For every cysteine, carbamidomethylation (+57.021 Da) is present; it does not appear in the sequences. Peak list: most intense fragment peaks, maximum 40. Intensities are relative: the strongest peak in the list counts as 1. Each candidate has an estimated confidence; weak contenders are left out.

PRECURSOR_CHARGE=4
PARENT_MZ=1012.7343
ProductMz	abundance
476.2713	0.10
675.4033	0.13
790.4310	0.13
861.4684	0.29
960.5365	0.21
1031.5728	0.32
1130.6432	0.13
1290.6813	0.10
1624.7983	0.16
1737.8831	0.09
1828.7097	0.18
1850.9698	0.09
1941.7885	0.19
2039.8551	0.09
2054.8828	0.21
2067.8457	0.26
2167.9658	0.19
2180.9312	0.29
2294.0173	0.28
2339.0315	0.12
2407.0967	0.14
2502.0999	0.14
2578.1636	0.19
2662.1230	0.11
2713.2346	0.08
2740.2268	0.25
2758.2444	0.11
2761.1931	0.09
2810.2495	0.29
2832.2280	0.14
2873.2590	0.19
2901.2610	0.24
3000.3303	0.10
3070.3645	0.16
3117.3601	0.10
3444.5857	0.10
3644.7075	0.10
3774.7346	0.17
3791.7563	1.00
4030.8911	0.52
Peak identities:
y32	3791.7563
y10	1031.5728
y8	861.4684
b17-NH3	2180.9312
b18-NH3	2294.0173
b16-NH3	2067.8457
b22-H2O	2740.2268
b23-NH3	2901.2610
y9	960.5365
b21-NH3	2578.1636
y32-NH3	3774.7346
y15	1624.7983
b25-H2O	3070.3645
b19-NH3	2407.0967
y11	1130.6432
y7	790.4310
y6	675.4033
b22	2758.2444
y4	476.2713
b24-NH3	3000.3303
y12	1290.6813
y17	1850.9698
y16	1737.8831
Best candidate: QKPDDAQYYCQRAYCHILLGNYCVAVADAKKSLE [very likely, 90%]
PTMs: only the fixed ones; Chemical formula: C176H271N49O55S3; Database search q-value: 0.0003; Species: Homo sapiens; Measured neutral mass: 4046.908 Da; Stretches of unproven order: Q1-K2, P3-I17, G20-Y22, A29-K30, K31-E34

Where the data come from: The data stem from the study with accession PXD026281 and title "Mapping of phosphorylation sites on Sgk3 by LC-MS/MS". Sample organism: Homo sapiens. Sample details: strain: HEK 293T cells (expression host); material: purified recombinant Sgk3 protein; extract: GluC digest. Protein cleavage by Glu-C. For these measurements the instrument was Q Exactive. Fragment m/z values are singly charged equivalents where a charge could be assigned, and as recorded otherwise.